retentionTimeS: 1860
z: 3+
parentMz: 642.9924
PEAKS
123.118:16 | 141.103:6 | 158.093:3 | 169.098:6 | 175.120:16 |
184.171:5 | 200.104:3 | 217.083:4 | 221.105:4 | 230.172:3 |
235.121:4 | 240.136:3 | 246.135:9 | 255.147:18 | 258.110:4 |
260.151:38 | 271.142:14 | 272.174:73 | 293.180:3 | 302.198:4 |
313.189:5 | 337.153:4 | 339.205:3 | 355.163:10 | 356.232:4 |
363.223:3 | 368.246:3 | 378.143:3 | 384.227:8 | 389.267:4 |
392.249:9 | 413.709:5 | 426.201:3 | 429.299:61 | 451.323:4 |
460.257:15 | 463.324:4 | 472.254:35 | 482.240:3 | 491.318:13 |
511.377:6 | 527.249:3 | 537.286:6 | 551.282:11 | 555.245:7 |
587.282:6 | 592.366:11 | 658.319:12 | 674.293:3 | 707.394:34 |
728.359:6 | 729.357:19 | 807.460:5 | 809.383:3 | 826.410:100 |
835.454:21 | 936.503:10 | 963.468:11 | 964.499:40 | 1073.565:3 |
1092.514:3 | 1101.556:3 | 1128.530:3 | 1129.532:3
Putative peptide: [+304.2071]-SVTDQEHPAADAEPR
Probability correct: 99%
Also possible: none
Theoretical neutral mass: 1925.9404 Da | Precursor mass error: +7.8 ppm | Backbone bonds with an ion: 13 of 14 | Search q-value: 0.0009 | From protein: Delta and Notch-like epidermal growth factor-related receptor (Dner, Q8JZM4) | Organism: Mus musculus
Assigned peaks:
- y_1, 175.120
- y_2, 272.174
- y_4, 472.254
- y_5, 587.282
- y_6, 658.319
- y_7, 729.357
- y_8, 826.410
- y_8²⁺, 413.709
- y_9, 963.468
- y_9²⁺, 482.240
- y_10, 1092.514
- b_1, 392.249
- b_2, 491.318
- b_3, 592.366
- b_4, 707.394
- b_5, 835.454
- b_6, 964.499
- b_7, 1101.556
- b_7²⁺, 551.282
- b_11²⁺, 728.359
- y_1-NH3, 158.093
- y_2-NH3, 255.147
- y_8-NH3, 809.383
- a_2, 463.324
- a_5, 807.460
- a_6, 936.503
- a_7, 1073.565
- int(PA-CO), 141.103
- int(PA), 169.098
- int(TD), 217.083
- int(HP), 235.121
- int(PAA), 240.136
- int(QE), 258.110
- int(PAAD), 355.163
- int(PAADA), 426.201
- int(PAADAE), 555.245

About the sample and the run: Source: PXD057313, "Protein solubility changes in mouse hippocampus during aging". Sample from Mus musculus. Sample details: run type: fraction series; material: hippocampus; fraction: 12. The proteins were cleaved with trypsin. The fragmentation method was HCD, and the measurements were made on Orbitrap Exploris 480.